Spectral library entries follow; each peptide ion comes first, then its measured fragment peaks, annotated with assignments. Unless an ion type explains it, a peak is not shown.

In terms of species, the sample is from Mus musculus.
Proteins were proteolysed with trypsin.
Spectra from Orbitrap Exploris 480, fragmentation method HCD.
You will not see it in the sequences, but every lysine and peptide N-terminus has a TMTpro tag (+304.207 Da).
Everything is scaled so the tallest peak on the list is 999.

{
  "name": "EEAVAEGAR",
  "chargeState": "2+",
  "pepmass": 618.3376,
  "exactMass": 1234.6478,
  "mz": [158.093, 175.120, 286.153, 303.180, 434.260, 563.304, 634.341, 673.366, 733.410, 802.411],
  "intensity": [358, 999, 191, 730, 242, 328, 292, 249, 284, 168],
  "annotation": ["y1-17", "y1", "y3-17", "y3", "b1", "b2", "b3", "y7", "b4", "y8"]
}
Certainty: 99%

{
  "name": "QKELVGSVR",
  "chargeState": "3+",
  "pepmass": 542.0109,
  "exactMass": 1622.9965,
  "mz": [158.094, 175.120, 305.216, 433.276, 497.817, 517.313, 554.358, 630.398, 632.402, 675.920],
  "intensity": [217, 999, 261, 129, 164, 116, 305, 208, 175, 196],
  "annotation": ["y1-17", "y1", "intact tag", "b1", "b3^2", "y5", "b4^2", "y6", "b6^2", "b7^2"]
}
Certainty: 99%

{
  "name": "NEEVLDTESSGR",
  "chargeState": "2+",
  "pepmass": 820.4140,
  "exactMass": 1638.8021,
  "mz": [158.093, 175.120, 302.148, 305.216, 319.174, 406.207, 419.260, 548.304, 618.288, 636.299, 677.347, 748.422, 751.326, 776.416, 811.407, 811.903, 864.410, 889.501, 963.481, 1004.529, 1092.523, 1221.567, 1234.621],
  "intensity": [79, 124, 55, 47, 56, 269, 93, 108, 52, 999, 252, 47, 108, 272, 84, 113, 79, 105, 157, 256, 143, 111, 49],
  "annotation": ["y1-17", "y1", "y3-17", "intact tag", "y3", "y4", "b1", "b2", "y6-18", "y6", "b3", "a4", "y7", "b4", "precursor-18^2", "precursor-17^2", "y8", "b5", "y9", "b6", "y10", "y11", "b8"]
}
Certainty: 99%

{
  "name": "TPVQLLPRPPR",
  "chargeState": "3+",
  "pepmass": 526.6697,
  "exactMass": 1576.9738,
  "mz": [158.094, 175.120, 305.216, 325.190, 369.227, 406.265, 586.871, 602.389, 605.356, 622.383, 718.440, 730.449, 825.523, 1155.708, 1172.733],
  "intensity": [235, 999, 779, 247, 409, 647, 782, 468, 796, 377, 251, 321, 346, 286, 339],
  "annotation": ["y1-17", "y1", "intact tag", "int(PVQ)", "y3", "b1", "y10^2", "b3", "y5-17", "y5", "y6-17", "b4", "b5-18", "y10-17", "y10"]
}
Certainty: 99%